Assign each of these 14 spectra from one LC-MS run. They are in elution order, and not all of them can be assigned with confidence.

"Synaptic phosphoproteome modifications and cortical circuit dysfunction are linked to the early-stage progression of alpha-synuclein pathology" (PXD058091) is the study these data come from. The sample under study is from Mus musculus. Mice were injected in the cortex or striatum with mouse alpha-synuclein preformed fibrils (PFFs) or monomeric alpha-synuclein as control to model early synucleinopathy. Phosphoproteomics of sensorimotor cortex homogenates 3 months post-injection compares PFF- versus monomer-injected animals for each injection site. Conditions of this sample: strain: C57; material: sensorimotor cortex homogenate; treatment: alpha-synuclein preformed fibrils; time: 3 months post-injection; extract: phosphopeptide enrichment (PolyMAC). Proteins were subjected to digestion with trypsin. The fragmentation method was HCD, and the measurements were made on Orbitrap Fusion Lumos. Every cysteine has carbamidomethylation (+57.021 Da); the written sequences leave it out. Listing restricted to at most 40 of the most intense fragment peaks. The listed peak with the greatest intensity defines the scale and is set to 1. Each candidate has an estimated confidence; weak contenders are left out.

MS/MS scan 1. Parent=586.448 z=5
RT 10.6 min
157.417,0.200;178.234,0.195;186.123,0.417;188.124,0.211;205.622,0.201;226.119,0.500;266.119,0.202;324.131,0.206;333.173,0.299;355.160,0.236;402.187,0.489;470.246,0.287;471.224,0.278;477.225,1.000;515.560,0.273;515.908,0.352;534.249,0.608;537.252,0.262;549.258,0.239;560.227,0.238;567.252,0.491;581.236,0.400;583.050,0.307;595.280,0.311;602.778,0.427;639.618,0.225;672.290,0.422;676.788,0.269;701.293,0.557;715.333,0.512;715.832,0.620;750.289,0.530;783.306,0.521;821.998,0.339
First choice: KGS[+79.9663]LDSDNDDEKDPQHSSNATHHADK - 55%; alternatively KGSLDS[+79.9663]DNDDEKDPQHSSNATHHADK - 35%
The site of the modification is ambiguous.
Organism: Mus musculus
Observed mass: 2927.204 Da
Fragment annotation (best match): 157.417 (y4+++), 186.123 (b2+), 226.119 (internal PQ), 324.131 (internal HAD), 333.173 (y3+), 402.187 (y11+++), 477.225 (y13+++), 515.560 (y14+++), 534.249 (y10++), 581.236 (b5+), 583.050 (parent-NH3^5), 602.778 (y11++), 639.618 (y17+++), 701.293 (b13-H3PO4++), 715.333 (y13++), 715.832 (y13++ 13C), 750.289 (b13++), 783.306 (b7+)

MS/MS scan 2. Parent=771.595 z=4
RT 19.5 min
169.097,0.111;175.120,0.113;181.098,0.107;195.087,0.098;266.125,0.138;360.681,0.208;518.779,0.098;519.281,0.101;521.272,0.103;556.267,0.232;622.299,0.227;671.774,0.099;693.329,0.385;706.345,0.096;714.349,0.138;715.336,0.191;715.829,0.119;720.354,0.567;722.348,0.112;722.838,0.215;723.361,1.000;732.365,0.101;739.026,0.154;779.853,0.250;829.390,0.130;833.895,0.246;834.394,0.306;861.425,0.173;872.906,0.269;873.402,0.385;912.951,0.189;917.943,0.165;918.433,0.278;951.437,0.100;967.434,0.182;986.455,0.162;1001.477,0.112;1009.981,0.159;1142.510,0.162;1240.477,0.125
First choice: S[+79.9663]ASQERSLDEGVSVEGEKEHEPHSSHR - 45%; alternatively SAS[+79.9663]QERSLDEGVSVEGEKEHEPHSSHR - 25%; alternatively SASQERS[+79.9663]LDEGVSVEGEKEHEPHSSHR - 20%
The site of the modification is ambiguous.
Organism: Mus musculus
Observed mass: 3082.351 Da
Fragment annotation (best match): 175.120 (y1+), 360.681 (y6++), 622.299 (y10++), 714.349 (b14-H3PO4++), 715.336 (y12++), 720.354 (y6+), 779.853 (y13++), 829.390 (y14++), 834.394 (y22+++), 872.906 (y15++), 873.402 (y15++ 13C), 986.455 (y8+), 1142.510 (b11-H3PO4+), 1240.477 (b11+)

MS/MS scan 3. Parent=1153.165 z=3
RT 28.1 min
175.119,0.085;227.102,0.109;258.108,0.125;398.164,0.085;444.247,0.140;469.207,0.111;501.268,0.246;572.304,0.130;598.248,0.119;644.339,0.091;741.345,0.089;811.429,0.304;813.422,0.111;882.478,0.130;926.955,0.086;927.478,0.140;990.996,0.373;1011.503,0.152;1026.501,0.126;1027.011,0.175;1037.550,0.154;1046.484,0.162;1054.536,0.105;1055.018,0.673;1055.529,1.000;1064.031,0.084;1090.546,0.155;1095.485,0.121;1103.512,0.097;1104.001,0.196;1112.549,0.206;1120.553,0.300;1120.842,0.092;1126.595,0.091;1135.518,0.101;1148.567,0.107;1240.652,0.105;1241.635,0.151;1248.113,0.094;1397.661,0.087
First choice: AGEAS[+79.9663]AES[+79.9663]TGAADGAAPEEGEAKKTEAPAAAGPEAK - 50%; alternatively AGEAS[+79.9663]AEST[+79.9663]GAADGAAPEEGEAKKTEAPAAAGPEAK - 25%; alternatively AGEASAES[+79.9663]T[+79.9663]GAADGAAPEEGEAKKTEAPAAAGPEAK - 15%
The site of the modification is ambiguous.
Organism: Mus musculus
Observed mass: 3456.473 Da
Fragment annotation (best match): 258.108 (b3+), 398.164 (b5-H3PO4+), 444.247 (y4+), 469.207 (b6-H3PO4+), 501.268 (y5+), 572.304 (y6+), 598.248 (b7-H3PO4+), 811.429 (y9+), 813.422 (y17++), 882.478 (y10+), 990.996 (y20++), 1011.503 (y11+), 1026.501 (y21++), 1027.011 (y21++ 13C), 1090.546 (y23++), 1112.549 (y12+), 1240.652 (y13+)

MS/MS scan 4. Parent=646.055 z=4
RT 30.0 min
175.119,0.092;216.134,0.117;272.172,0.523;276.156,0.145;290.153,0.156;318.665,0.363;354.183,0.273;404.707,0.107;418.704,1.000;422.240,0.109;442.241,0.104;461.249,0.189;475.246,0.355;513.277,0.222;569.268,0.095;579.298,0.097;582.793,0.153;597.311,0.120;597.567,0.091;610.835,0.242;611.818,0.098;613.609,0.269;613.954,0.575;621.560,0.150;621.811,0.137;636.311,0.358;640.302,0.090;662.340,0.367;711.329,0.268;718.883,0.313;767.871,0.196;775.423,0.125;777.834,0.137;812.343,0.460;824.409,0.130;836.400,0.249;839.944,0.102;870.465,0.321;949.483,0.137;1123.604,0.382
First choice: ARVDHGAEIITQS[+79.9663]PSRSSVAS[+79.9663]PR - 70%; alternatively ARVDHGAEIIT[+79.9663]QSPSRSSVAS[+79.9663]PR - 10%
The site of the modification is ambiguous.
Observed mass: 2580.191 Da
Fragment annotation (best match): 175.119 (y1+), 272.172 (y2+), 290.153 (b5++), 318.665 (b6++), 354.183 (b7++), 418.704 (b8++), 442.241 (b4+), 475.246 (b9++), 513.277 (y10-H3PO4++), 579.298 (b5+), 621.560 (parent-H3PO4++++), 621.811 (parent-H3PO4++++ 13C), 711.329 (y13-H3PO4++), 767.871 (y14-H3PO4++), 824.409 (y15-H3PO4++), 836.400 (b8+), 949.483 (b9+)

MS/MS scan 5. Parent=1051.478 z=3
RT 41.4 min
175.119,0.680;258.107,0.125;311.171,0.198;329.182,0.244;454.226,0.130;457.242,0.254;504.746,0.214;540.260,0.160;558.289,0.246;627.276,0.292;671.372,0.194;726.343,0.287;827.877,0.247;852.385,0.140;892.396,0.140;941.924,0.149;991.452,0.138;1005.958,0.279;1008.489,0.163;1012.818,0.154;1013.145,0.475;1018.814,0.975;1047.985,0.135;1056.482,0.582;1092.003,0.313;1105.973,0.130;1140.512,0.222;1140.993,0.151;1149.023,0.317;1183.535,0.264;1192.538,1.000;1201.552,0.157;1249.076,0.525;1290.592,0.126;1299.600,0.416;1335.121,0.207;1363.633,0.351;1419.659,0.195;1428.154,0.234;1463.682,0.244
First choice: KAEGATLSNATGAVESTSQAGDRGS[+79.9663]VSSYDR - 95%
Modified residues: phosphorylation on S25
Organism: Mus musculus
Observed mass: 3151.412 Da
Residues the ladder does not order: K1-E3, G4-A5, S8-N9, A10-S25, S27-D30
Fragment annotation: 175.119 (y1+), 258.107 (internal AEG), 311.171 (b3-H2O+), 329.182 (b3+), 457.242 (b5+), 504.746 (y9-H3PO4++), 558.289 (b6+), 627.276 (y5+), 671.372 (b7+), 726.343 (y6+), 827.877 (y16-H3PO4++), 852.385 (y8-H3PO4+), 892.396 (y17-H3PO4++), 941.924 (y18-H3PO4++), 1005.958 (y20-H3PO4++), 1008.489 (y9-H3PO4+), 1018.814 (parent-H3PO4+++), 1056.482 (y21-H3PO4++), 1092.003 (y22-H3PO4++), 1140.993 (y22++), 1149.023 (y23-H3PO4++), 1192.538 (y24-H3PO4++), 1249.076 (y25-H3PO4++), 1299.600 (y26-H3PO4++), 1335.121 (y27-H3PO4++), 1363.633 (y28-H3PO4++), 1428.154 (y29-H3PO4++), 1463.682 (y30-H3PO4++)

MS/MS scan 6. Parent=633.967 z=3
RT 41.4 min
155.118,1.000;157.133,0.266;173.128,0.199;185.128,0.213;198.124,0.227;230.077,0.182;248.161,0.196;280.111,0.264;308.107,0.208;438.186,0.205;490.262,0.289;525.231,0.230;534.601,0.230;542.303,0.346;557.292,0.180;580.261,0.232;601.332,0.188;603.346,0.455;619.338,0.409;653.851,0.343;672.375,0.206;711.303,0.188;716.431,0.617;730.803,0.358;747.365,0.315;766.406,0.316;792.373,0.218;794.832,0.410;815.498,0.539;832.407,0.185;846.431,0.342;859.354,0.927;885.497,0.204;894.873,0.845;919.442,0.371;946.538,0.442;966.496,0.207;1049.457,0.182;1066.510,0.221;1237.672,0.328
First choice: IS[+79.9663]SKS[+79.9663]PGHMVILNQTK - 60%; alternatively ISS[+79.9663]KS[+79.9663]PGHMVILNQTK - 35%
The site of the modification is ambiguous.
Organism: Mus musculus
Observed mass: 1898.879 Da
Fragment annotation (best match): 248.161 (y2+), 490.262 (y4+), 542.303 (y9++), 603.346 (y5+), 619.338 (y11++), 653.851 (y12-H3PO4++), 716.431 (y6+), 815.498 (y7+), 946.538 (y8+), 1237.672 (y11+)

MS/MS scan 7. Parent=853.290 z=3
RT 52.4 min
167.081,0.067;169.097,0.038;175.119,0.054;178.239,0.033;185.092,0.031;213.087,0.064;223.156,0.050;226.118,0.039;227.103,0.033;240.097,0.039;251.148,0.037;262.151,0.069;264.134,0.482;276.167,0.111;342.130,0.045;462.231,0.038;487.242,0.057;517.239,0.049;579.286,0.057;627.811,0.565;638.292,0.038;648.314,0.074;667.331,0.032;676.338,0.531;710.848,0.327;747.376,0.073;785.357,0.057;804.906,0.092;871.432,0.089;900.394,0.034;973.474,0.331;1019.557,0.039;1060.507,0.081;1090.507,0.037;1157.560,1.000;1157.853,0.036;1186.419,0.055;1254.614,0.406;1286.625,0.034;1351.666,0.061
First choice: [-17.0265]-QSPDEFCHSDFEDAS[+79.9663]QGS[+79.9663]DTR - 40%; alternatively [-17.0265]-QS[+79.9663]PDEFCHSDFEDASQGS[+79.9663]DTR - 15%
The site of the modification is ambiguous.
Observed mass: 2556.848 Da
Fragment annotation (best match): 175.119 (y1+), 276.167 (y2+), 517.239 (y5-H3PO4+), 1186.419 (b10+)

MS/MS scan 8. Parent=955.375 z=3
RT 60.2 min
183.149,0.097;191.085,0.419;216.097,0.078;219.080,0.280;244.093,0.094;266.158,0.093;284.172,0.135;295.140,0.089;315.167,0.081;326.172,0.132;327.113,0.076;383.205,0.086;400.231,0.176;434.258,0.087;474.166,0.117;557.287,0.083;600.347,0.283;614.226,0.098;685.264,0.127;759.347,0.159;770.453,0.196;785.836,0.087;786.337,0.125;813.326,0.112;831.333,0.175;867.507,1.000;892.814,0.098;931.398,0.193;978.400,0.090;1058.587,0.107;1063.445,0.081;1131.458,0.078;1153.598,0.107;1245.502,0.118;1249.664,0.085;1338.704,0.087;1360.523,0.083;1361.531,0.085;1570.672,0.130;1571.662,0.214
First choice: SMFPSCEGTAQPLDNS[+79.9663]MGDSDCLHK - 90%
Modified residues: phosphorylation on S16
Organism: Mus musculus
Observed mass: 2863.103 Da
Residues the ladder does not order: S1-M2, F3-M17, G18-D19, S20-D21, C22-L23, H24-K25
Fragment annotation: 191.085 (a2+), 219.080 (b2+), 284.172 (y2+), 326.172 (internal PLD), 474.166 (internal PSCE), 557.287 (y4+), 759.347 (y6+), 785.836 (y14-H3PO4++), 786.337 (y14-H3PO4++ 13C), 931.398 (y8+), 1131.458 (y10-H3PO4+), 1245.502 (y11-H3PO4+), 1360.523 (y12-H3PO4+), 1361.531 (y12-H3PO4+ 13C), 1570.672 (y14-H3PO4+), 1571.662 (y14-H3PO4+ 13C)

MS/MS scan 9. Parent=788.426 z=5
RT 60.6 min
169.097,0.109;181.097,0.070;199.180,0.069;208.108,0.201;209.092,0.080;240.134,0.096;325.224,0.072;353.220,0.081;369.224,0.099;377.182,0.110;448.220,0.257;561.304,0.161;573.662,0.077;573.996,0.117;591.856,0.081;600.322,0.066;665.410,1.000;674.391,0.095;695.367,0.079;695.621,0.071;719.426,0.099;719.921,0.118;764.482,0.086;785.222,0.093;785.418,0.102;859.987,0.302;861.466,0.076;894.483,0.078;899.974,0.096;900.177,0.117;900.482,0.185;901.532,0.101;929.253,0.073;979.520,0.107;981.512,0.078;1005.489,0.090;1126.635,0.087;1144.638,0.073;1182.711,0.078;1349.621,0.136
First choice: QPPAALIKPASSPPSQSAS[+79.9663]PVKPPSPGTPALHVPAKPPR - 30%; alternatively QPPAALIKPASSPPSQS[+79.9663]ASPVKPPSPGTPALHVPAKPPR - 10%; alternatively QPPAALIKPASS[+79.9663]PPSQSASPVKPPSPGTPALHVPAKPPR - 5%; alternatively QPPAALIKPASSPPSQSASPVKPPS[+79.9663]PGTPALHVPAKPPR - 5%
The site of the modification is ambiguous.
Observed mass: 3937.094 Da
Fragment annotation (best match): 169.097 (internal PA), 208.108 (b2-H2O+), 209.092 (b2-NH3+), 240.134 (internal PAA), 325.224 (internal PVK), 353.220 (internal PAAL), 369.224 (y3+), 377.182 (b4-NH3+), 448.220 (b5-NH3+), 561.304 (b6-NH3+), 573.662 (y17+++), 573.996 (y17+++ 13C), 591.856 (y11++), 665.410 (y6+), 674.391 (b7-NH3+), 719.426 (y14++), 719.921 (y14++ 13C), 764.482 (y7+), 859.987 (y17++), 901.532 (y8+), 1144.638 (b12-NH3+), 1182.711 (y11+)

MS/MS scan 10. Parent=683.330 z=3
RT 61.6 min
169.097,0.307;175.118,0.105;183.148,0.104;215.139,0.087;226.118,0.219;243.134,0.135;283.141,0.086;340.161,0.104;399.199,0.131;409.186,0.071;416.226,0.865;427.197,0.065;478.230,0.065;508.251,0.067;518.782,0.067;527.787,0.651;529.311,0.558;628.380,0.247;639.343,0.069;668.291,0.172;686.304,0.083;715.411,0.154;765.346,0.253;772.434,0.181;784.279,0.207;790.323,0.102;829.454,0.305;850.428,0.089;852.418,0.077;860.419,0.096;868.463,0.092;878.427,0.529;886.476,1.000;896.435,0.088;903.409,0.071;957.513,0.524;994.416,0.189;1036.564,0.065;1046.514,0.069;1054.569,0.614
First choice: LEAS[+79.9663]TSDPLPAGGGSVLPGSR - 45%; alternatively LEASTS[+79.9663]DPLPAGGGSVLPGSR - 30%; alternatively LEAST[+79.9663]SDPLPAGGGSVLPGSR - 25%
The site of the modification is ambiguous.
Organism: Mus musculus
Observed mass: 2046.968 Da
Fragment annotation (best match): 169.097 (internal PA), 175.118 (y1+), 215.139 (a2+), 226.118 (internal PAG), 243.134 (b2+), 283.141 (internal PAGG), 340.161 (internal PAGGG), 399.199 (y4-NH3+), 416.226 (y4+), 427.197 (internal PAGGGS), 518.782 (y12-H2O++), 527.787 (y12++), 529.311 (y5+), 628.380 (y6+), 686.304 (b7-H3PO4+), 715.411 (y7+), 772.434 (y8+), 784.279 (b7+), 829.454 (y9+), 868.463 (y10-H2O+), 886.476 (y10+), 896.435 (b9-H3PO4+), 957.513 (y11+), 994.416 (b9+), 1036.564 (y12-H2O+), 1054.569 (y12+)

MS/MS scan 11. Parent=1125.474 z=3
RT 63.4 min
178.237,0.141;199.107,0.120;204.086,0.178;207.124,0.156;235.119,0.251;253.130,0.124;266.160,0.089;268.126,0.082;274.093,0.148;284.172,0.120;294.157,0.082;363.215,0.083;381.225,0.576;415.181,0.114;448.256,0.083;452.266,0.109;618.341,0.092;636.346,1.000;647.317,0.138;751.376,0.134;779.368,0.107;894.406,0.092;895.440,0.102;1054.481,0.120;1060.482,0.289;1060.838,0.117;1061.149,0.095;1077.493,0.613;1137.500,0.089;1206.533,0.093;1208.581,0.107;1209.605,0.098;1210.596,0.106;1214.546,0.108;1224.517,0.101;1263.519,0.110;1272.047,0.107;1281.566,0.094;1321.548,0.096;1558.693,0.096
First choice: TPSELHNDNFS[+79.9663]LS[+79.9663]TIAEGSHPNDDPSAPHK - 45%; alternatively TPSELHNDNFS[+79.9663]LST[+79.9663]IAEGSHPNDDPSAPHK - 15%; alternatively TPSELHNDNFSLS[+79.9663]T[+79.9663]IAEGSHPNDDPSAPHK - 15%
The site of the modification is ambiguous.
Observed mass: 3373.400 Da
Fragment annotation (best match): 199.107 (b2+), 207.124 (internal HP-CO), 235.119 (internal HP), 266.160 (y2-H2O+), 268.126 (b3-H2O+), 284.172 (y2+), 363.215 (y3-H2O+), 381.225 (y3+), 415.181 (b4+), 452.266 (y4+), 618.341 (y6-H2O+), 636.346 (y6+), 647.317 (b6-H2O+), 751.376 (y7+), 779.368 (b7+), 894.406 (b8+), 1060.482 (y10-NH3+), 1077.493 (y10+), 1137.500 (b10-H2O+), 1214.546 (y11+), 1224.517 (b11-H3PO4+), 1263.519 (b23-H3PO4++), 1558.693 (y15+)

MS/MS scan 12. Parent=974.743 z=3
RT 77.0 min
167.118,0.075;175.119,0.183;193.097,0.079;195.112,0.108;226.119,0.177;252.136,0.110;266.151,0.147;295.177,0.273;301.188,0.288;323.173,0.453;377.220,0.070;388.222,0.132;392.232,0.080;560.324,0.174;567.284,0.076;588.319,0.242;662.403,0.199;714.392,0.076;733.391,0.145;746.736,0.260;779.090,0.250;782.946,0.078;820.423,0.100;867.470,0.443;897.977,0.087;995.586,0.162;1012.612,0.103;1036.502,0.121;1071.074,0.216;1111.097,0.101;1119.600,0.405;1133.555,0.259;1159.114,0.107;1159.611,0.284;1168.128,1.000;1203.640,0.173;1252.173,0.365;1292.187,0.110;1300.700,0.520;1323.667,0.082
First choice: no reliable match
Observed mass: 2921.207 Da

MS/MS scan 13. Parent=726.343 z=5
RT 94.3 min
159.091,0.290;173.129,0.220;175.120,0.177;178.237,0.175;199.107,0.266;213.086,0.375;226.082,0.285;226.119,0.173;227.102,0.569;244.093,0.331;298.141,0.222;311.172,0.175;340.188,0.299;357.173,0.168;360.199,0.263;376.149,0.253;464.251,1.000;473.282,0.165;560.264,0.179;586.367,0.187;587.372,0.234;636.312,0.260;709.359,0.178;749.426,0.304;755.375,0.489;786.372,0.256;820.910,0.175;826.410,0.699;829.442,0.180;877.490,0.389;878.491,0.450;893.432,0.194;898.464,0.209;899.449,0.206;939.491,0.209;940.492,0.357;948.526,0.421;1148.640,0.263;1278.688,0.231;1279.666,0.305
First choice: ENIWDGVTTKTFCGTPDY[+79.9663]IAPEIIAYQPYGK - 35%; alternatively ENIWDGVTTKTFCGT[+79.9663]PDYIAPEIIAYQPYGK - 15%
The site of the modification is ambiguous.
Observed mass: 3626.679 Da
Fragment annotation (best match): 159.091 (imm. W), 226.082 (b2-H2O+), 244.093 (b2+), 298.141 (internal APE), 340.188 (internal PEI), 357.173 (b3+), 464.251 (y4+), 755.375 (y6+), 826.410 (y7+), 939.491 (y8+), 1278.688 (y11+)

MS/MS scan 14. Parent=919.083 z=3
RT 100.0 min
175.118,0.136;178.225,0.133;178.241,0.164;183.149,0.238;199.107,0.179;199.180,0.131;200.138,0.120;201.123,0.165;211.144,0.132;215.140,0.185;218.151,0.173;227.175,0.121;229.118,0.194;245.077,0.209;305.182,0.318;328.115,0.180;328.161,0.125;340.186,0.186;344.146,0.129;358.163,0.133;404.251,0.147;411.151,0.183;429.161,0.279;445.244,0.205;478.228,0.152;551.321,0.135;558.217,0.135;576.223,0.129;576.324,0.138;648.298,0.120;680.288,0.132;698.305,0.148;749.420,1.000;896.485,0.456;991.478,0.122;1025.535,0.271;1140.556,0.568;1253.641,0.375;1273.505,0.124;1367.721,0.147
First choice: ESETFSDSS[+79.9663]PIEIIDEFPTFVSAK - 60%; alternatively ESETFSDS[+79.9663]SPIEIIDEFPTFVSAK - 15%; alternatively ESETFS[+79.9663]DSSPIEIIDEFPTFVSAK - 5%
The site of the modification is ambiguous.
Observed mass: 2754.227 Da
Fragment annotation (best match): 183.149 (internal PI-CO), 199.107 (internal PT), 199.180 (internal II-CO), 200.138 (y2-H2O+), 201.123 (y2-NH3+), 211.144 (internal PI), 218.151 (y2+), 227.175 (internal II), 229.118 (internal ID), 245.077 (internal DE), 305.182 (y3+), 328.115 (b3-H2O+), 340.186 (internal PIE), 358.163 (internal IDE), 404.251 (y4+), 429.161 (b4-H2O+), 445.244 (internal PTFV), 551.321 (y5+), 576.223 (b5-H2O+), 749.420 (y7+), 896.485 (y8+), 1025.535 (y9+), 1140.556 (y10+), 1253.641 (y11+)